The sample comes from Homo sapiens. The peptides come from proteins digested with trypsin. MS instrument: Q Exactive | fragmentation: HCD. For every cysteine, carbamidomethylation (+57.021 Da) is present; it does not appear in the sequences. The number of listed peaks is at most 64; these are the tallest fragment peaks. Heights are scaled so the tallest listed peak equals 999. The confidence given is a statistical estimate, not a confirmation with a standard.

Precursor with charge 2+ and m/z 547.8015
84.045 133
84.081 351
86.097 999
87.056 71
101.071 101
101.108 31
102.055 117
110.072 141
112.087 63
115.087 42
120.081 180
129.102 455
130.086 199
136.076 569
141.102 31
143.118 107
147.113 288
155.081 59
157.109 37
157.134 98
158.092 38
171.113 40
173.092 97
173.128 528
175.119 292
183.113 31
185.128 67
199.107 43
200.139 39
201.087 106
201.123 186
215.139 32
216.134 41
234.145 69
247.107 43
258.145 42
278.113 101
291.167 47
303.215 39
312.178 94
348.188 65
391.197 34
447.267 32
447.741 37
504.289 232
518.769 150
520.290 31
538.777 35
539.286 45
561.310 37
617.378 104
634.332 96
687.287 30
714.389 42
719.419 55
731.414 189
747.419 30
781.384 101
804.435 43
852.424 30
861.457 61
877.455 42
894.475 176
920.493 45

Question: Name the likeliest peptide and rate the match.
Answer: {"VTYRGINGSK": "95%"}

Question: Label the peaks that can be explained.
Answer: imm L/I (86.097), imm Y (136.076), a2 (173.128), y1-H2O (129.102), imm K-NH3 (84.081), y1 (147.113), y1-NH3 (130.086), y7 (731.414), b2 (201.123), y8 (894.475), internal-GI-CO (143.118), imm N (87.056), y2 (234.145), imm R-NH3 (112.087), b8 (861.457), y3 (291.167), parent-NH3++ (539.286), b7 (804.435), y8-NH3 (877.455), y7-NH3 (714.389), y2-H2O (216.134), internal-GI (171.113), y8++ (447.741), imm K (101.108), b2-H2O (183.113), b4 (520.290)

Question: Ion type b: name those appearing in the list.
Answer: b2, b4, b7 and b8.

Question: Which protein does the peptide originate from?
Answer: CAP-Gly domain-containing linker protein 4 (CLIP4, Q8N3C7), residues 690 to 699.

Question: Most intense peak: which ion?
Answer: m/z 86.097 is assigned as imm L/I, that is, the immonium ion of leucine or isoleucine.